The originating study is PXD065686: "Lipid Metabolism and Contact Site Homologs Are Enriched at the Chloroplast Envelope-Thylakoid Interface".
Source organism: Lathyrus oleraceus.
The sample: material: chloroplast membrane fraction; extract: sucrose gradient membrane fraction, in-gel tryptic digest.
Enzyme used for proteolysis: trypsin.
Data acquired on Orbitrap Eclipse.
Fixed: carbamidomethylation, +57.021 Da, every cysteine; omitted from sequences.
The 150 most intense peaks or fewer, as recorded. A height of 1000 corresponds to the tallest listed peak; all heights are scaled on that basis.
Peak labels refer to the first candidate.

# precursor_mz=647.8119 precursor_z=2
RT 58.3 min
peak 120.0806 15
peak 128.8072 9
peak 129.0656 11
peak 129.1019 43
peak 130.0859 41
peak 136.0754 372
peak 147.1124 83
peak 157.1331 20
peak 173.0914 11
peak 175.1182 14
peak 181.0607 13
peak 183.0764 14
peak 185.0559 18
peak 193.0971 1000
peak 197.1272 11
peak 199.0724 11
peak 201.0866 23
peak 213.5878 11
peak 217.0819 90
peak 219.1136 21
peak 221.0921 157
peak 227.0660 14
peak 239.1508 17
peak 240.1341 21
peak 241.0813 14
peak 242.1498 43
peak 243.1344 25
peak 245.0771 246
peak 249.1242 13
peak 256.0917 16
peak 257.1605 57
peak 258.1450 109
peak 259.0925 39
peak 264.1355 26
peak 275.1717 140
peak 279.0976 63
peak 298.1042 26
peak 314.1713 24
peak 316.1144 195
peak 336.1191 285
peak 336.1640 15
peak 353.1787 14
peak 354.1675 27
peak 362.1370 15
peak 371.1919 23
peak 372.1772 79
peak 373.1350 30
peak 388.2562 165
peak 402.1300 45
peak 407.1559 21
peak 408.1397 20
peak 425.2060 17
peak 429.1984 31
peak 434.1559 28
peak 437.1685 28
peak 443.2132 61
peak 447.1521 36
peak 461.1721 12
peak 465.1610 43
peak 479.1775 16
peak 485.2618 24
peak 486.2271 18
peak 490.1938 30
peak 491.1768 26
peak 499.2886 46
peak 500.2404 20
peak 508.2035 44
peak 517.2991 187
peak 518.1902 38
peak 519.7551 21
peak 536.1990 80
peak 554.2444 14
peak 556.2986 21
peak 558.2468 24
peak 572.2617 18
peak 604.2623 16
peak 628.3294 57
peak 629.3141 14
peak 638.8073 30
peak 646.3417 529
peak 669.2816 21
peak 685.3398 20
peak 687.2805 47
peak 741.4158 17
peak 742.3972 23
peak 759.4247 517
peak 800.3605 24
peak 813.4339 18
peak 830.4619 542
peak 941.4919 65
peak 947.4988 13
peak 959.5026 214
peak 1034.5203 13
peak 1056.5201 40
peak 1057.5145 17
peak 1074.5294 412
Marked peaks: 129.1019: y1-H2O; 130.0859: y1-NH3; 136.0754: Imm-Y; 147.1124: y1; 173.0914: internal EA-CO; 183.0764: internal EA-H2O; 193.0971: a2; 201.0866: internal EA; 217.0819: internal DE-CO; 221.0921: b2; 227.0660: internal DE-H2O; 241.0813: internal EE-H2O; 242.1498: internal LQ; 243.1344: internal IE; 245.0771: internal DE; 257.1605: y2-H2O; 258.1450: y2-NH3; 259.0925: internal EE; 275.1717: y2; 279.0976: internal YD; 298.1042: internal DEA-H2O; 314.1713: internal EAI; 316.1144: internal DEA; 336.1191: b3; 354.1675: internal IEE-H2O; 371.1919: internal ELQ; 372.1772: internal IEE; 388.2562: y3; 408.1397: internal YDE; 429.1984: internal DEAI; 437.1685: a4; 443.2132: internal EAIE; 447.1521: b4-H2O; 465.1610: b4; 479.1775: internal YDEA; 485.2618: internal IEEL; 499.2886: y4-H2O; 508.2035: a5; 517.2991: y4; 518.1902: b5-H2O; 536.1990: b5; 628.3294: y5-H2O; 629.3141: y5-NH3; 638.8073: p-H2O^2; 741.4158: y6-H2O; 742.3972: y6-NH3; 759.4247: y6; 813.4339: y7-NH3; 830.4619: y7; 941.4919: y8-H2O; 959.5026: y8; 1056.5201: y9-H2O; 1057.5145: y9-H2O isotope; 1074.5294: y9
Best candidate: GYDEAIEELQK
Probability correct: 99%
Next best: none
Modified residues: none
Calculated mass: 1293.6089 Da
Mass error: +0.3 ppm
Intensity explained: 82%
Backbone bonds with an ion: 8 of 10
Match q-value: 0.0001
Precursor neutral mass: 1293.609 Da
Residues the ladder does not order: G1-Y2, I6-E7